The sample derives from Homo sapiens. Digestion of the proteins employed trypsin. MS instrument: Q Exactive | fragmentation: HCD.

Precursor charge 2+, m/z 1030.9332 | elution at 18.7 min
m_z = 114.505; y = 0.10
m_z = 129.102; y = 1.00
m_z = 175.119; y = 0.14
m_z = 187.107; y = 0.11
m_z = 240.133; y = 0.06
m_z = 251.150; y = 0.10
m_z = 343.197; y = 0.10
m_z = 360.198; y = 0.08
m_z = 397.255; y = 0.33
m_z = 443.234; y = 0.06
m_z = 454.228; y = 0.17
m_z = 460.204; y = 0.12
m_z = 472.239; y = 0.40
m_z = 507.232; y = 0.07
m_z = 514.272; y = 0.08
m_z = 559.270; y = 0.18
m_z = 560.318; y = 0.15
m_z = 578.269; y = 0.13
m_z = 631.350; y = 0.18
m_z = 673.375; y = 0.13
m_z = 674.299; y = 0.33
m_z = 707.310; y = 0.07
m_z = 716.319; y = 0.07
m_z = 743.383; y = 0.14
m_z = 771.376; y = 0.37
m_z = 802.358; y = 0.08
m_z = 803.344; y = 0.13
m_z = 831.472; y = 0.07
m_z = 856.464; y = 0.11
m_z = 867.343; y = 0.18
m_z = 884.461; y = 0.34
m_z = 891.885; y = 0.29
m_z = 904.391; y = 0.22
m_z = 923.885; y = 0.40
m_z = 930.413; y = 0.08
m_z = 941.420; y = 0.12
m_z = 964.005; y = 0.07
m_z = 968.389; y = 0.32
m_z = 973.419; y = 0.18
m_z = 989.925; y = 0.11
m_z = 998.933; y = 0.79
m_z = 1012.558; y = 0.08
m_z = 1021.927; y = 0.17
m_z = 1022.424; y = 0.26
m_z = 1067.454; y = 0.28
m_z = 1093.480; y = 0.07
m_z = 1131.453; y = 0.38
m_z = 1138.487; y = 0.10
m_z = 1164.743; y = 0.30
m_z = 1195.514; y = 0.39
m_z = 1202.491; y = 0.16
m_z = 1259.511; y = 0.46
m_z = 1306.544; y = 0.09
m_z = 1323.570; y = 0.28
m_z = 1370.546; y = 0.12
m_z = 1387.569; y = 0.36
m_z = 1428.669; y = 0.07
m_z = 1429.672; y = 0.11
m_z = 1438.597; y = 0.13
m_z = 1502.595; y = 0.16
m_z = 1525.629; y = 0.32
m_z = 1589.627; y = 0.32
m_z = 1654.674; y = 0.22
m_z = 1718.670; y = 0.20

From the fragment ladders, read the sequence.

Precursor at m/z 1030.9332 and 2+, hence neutral mass 2059.852 Da.

y ions read from the C-terminal end; the starting point is water plus a proton (19.018):
y1 175.119: +156.101 = R
y3 360.198: +185.079 = maybe A + N, or G + Q; order not shown
y4 507.232: +147.034 = M(+15.99)
y5 578.269: +71.037 = A
y6 707.310: +129.041 = E
y7 867.343: +160.033 = C(+57.02)
y8 968.389: +101.046 = T
y9 1131.453: +163.064 = Y
y10 1202.491: +71.038 = A
y11 1259.511: +57.020 = G
y12 1387.569: +128.058 = Q
y13 1502.595: +115.026 = D
y14 1589.627: +87.032 = S
y15 1718.670: +129.043 = E
From the last y ion to the intact peptide (MH+): 342.19 = maybe R + W; order not shown

Beginning at a proton (1.007), read the b ions from the N-terminus:
b(n) 343.197: +342.190 = maybe R + W; order not shown
b(n) 472.239: +129.042 = E
b(n) 559.270: +87.031 = S
b(n) 674.299: +115.029 = D
b(n) 802.358: +128.059 = Q
b(n) 930.413: +128.055 = maybe Q, or A + G; order not shown
b(n) 1093.480: +163.067 = Y

These singly charged ions give only part of the sequence: [gap 342.190]ESDQGAYTC[Carbamidomethyl]EAM[Oxidation][gap 185.079]R.

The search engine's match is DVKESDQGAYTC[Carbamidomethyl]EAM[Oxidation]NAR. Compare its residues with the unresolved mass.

Gap 342.190 -> DVK (342.190)
Gap 185.079 -> NA (185.080)
Calculated mass 2059.858 Da; observed 2059.852 Da.

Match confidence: 0.99
Explained peaks: 175.119 [y1], 360.198 [y3], 507.232 [y4], 578.269 [y5], 707.310 [y6], 867.343 [y7], 968.389 [y8], 1131.453 [y9], 1202.491 [y10], 1259.511 [y11], 1387.569 [y12], 1502.595 [y13], 1589.627 [y14], 1718.670 [y15], 923.885 [y16 2+], 973.419 [y17 2+], 343.197 [b3], 472.239 [b4], 559.270 [b5], 674.299 [b6], 802.358 [b7], 930.413 [b9], 1093.480 [b10], 443.234 [y4-CH4SO], 514.272 [y5-CH4SO], 803.344 [y7-CH4SO], 904.391 [y8-CH4SO], 1067.454 [y9-CH4SO], 1138.487 [y10-CH4SO], 1195.514 [y11-CH4SO], 1323.570 [y12-CH4SO], 1370.546 [y12-NH3], 1438.597 [y13-CH4SO], 1525.629 [y14-CH4SO], 1654.674 [y15-CH4SO], 891.885 [y16-CH4SO 2+], 941.420 [y17-CH4SO 2+], 454.228 [b4-H2O], 187.107 [a2], 998.933 [p-CH4SO 2+], 1021.927 [p-H2O 2+], 1022.424 [p-NH3 2+], 460.204 [int KESD]